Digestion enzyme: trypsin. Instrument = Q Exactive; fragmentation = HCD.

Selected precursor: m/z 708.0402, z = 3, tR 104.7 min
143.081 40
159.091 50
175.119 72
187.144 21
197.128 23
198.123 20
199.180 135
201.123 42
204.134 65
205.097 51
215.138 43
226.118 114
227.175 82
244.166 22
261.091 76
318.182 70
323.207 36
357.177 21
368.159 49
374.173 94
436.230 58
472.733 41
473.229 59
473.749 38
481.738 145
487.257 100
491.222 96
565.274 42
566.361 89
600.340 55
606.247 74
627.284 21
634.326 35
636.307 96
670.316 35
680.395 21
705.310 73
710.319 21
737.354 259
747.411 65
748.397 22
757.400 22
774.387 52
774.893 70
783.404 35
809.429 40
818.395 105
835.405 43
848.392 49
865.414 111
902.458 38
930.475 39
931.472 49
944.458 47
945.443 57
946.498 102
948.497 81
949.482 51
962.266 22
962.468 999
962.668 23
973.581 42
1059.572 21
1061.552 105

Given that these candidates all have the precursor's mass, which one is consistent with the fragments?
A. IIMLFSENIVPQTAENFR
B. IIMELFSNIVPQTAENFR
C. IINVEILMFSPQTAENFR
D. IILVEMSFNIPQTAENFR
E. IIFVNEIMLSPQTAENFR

B = IIMELFSNIVPQTAENFR.

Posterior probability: 0.99
Fragment matches:
175.119 y1
197.128 internal VP
198.123 internal PQ-CO
199.180 a2
226.118 internal PQ
227.175 b2
261.091 internal ME
374.173 internal IME
436.230 y3
472.733 y8-H2O 2+
473.229 y8-NH3 2+
481.738 y8 2+
487.257 b4
565.274 y4
600.340 b5
636.307 y5
737.354 y6
747.411 b6
809.429 y14-H2O 2+
848.392 y7-NH3
865.414 y7
930.475 b8-H2O
944.458 y8-H2O
945.443 y8-NH3
948.497 b8
962.468 y8
1061.552 b9